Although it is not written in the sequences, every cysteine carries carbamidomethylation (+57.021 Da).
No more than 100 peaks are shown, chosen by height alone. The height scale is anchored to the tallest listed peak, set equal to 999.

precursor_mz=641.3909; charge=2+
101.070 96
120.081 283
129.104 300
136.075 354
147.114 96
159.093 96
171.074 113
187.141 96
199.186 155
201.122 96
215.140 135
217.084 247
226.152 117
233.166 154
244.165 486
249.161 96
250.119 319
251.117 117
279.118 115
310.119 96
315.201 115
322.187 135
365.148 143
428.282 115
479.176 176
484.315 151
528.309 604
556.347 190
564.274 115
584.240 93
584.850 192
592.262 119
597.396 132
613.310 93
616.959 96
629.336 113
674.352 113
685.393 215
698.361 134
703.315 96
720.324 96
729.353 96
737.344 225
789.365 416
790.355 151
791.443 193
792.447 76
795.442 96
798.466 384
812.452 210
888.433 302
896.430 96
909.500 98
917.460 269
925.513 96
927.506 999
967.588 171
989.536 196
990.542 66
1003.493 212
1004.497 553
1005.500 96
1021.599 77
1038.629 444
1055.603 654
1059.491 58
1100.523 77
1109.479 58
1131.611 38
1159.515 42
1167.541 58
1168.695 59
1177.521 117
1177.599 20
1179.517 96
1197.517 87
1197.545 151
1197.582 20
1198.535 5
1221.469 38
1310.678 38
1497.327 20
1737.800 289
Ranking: {"LLKELEQLAPK": 0.99}
Modifications: none | Calculated monoisotopic mass: 1280.7704 Da | Explained intensity: 39% | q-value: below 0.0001 | Precursor neutral mass: 1280.767 Da | Order taken from the database: none
Fragment assignments:
147.11	y1
244.17	y2
315.20	y3
428.28	y4
556.35	y5
685.39	y6
798.47	y7
927.51	y8
1055.60	y9
528.31	y9++
1168.70	y10
584.85	y10++
484.32	b4
597.40	b5
967.59	b8
1038.63	b9
129.10	y1-H2O
909.50	y8-H2O
1021.60	b9-NH3
101.07	imm(Q)

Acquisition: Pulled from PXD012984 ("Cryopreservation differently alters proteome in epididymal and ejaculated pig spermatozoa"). Sample organism: Sus scrofa domesticus. The study compares the proteome of fresh and frozen-thawed boar spermatozoa taken from the cauda epididymis and from the ejaculate of the same boars, which differ in how well they survive freezing. Four sperm sources (fresh and frozen-thawed, epididymal and ejaculated) were quantified by SWATH with three technical replicates each. Experimental condition: material: spermatozoa. The proteins had been digested by trypsin. These spectra were measured on TripleTOF 5600.